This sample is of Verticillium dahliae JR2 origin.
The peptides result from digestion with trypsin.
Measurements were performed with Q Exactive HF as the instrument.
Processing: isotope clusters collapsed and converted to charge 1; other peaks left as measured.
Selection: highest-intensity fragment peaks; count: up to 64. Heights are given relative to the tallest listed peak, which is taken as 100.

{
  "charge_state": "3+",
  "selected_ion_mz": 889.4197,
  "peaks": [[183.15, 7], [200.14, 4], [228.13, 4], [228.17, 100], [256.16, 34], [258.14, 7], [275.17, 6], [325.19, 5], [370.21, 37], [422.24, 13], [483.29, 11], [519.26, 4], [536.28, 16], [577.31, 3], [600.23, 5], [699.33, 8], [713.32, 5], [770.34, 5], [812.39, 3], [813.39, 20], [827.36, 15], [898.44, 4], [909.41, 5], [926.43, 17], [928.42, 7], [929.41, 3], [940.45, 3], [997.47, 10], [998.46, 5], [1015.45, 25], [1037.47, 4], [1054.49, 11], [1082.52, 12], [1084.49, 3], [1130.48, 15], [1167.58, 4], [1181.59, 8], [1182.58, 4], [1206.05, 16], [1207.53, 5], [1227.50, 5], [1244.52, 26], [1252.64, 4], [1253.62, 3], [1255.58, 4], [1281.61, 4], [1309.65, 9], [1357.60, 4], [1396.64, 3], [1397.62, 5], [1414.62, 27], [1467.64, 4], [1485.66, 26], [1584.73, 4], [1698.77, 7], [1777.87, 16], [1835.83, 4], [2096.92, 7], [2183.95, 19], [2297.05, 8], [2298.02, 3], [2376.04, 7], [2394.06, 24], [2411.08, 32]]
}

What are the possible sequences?
[Carbamidomethyl]-VVNLSSSSHNVAGLNDSDNYNFQK, 0.85

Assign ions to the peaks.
{"200.14": "int. NL-CO", "228.13": "int. NL", "228.17": "a2+", "256.16": "b2+", "258.14": "y2-NH3+", "275.17": "y2+", "370.21": "b3+", "422.24": "y3+", "483.29": "b4+", "519.26": "y4-NH3+", "536.28": "y4+", "813.39": "y6+", "909.41": "y16-H2O++", "928.42": "y7+", "1015.45": "y8+", "1082.52": "b10+", "1130.48": "y9+", "1181.59": "b11+", "1206.05": "y22++", "1227.50": "y10-NH3+", "1244.52": "y10+", "1252.64": "b12+", "1255.58": "y23++", "1309.65": "b13+", "1357.60": "y11+", "1414.62": "y12+", "1467.64": "y13-H2O+", "1485.66": "y13+", "1584.73": "y14+", "1698.77": "y15+", "1835.83": "y16+", "2096.92": "y19+", "2183.95": "y20+", "2297.05": "y21+", "2394.06": "y22-NH3+", "2411.08": "y22+"}

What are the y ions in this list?
y2, y3, y4, y6, y7, y8, y9, y10, y11, y12, y13, y14, y15, y16, y19, y20, y21, y22 and y23.